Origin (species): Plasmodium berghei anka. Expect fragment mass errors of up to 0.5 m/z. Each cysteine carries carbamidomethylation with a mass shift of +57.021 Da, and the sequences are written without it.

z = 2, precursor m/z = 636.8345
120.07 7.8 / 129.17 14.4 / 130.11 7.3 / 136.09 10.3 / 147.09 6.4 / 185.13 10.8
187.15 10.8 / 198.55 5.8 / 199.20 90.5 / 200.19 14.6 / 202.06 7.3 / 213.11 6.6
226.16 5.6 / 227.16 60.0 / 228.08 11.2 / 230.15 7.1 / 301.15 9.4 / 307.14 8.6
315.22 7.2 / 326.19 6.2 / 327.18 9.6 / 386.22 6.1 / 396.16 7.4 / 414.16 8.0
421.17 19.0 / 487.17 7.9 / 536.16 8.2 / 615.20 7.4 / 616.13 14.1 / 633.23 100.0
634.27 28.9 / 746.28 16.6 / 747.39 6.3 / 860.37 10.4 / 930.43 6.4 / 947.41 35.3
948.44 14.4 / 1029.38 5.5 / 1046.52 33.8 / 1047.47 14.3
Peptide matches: {"IIVSNLPDNCK": "secure, 99%"}
PTMs: only the fixed ones
Theoretical neutral mass: 1271.6544 Da
Fragment annotation: 633.23 [y5], 199.20 [a2], 227.16 [b2], 947.41 [y8], 1046.52 [y9], 634.27 [y5 M+1], 421.17 [y3], 746.28 [y6], 948.44 [y8 M+1], 129.17 [y1-H2O], 1047.47 [y9 M+1], 616.13 [y5-NH3], 860.37 [y7], 307.14 [y2], 536.16 [y4], 615.20 [y5-H2O], 930.43 [y8-NH3], 147.09 [y1], 747.39 [y6 M+1], 326.19 [b3], 1029.38 [y9-NH3]